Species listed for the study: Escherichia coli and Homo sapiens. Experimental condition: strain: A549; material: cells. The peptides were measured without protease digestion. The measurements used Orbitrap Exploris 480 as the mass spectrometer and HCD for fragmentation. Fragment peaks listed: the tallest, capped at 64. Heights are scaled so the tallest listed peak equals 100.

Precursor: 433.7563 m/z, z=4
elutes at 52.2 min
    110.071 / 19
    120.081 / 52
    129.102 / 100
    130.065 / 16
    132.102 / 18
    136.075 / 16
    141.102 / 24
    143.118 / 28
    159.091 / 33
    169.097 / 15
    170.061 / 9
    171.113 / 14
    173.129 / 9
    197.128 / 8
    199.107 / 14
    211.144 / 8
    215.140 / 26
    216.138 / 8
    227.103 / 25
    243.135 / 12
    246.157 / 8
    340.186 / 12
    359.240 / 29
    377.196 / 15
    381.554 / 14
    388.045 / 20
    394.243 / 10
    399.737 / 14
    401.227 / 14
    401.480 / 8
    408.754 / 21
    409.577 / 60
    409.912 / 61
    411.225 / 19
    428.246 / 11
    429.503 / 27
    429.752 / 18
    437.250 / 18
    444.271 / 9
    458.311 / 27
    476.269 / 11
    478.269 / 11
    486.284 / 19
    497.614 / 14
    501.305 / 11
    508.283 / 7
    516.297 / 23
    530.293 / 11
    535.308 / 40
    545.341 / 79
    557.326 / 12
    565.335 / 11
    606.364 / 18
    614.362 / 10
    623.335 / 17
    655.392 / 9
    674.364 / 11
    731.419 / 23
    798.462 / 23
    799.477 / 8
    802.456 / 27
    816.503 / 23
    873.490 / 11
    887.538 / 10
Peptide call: KFGERALKAWSVARL
Confidence in the match: 0.98
PTMs: none; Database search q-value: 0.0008; Species: Bos taurus; Precursor neutral mass: 1730.996 Da
Annotated peaks:
120.081 → Imm-F
132.102 → y1
159.091 → Imm-W
359.240 → y3
429.503 → precursor-NH3(4+)
429.752 → precursor-NH3(4+)+i
458.311 → y4
486.284 → y13(3+)
535.308 → y14(3+)
545.341 → y5
731.419 → y6
802.456 → b7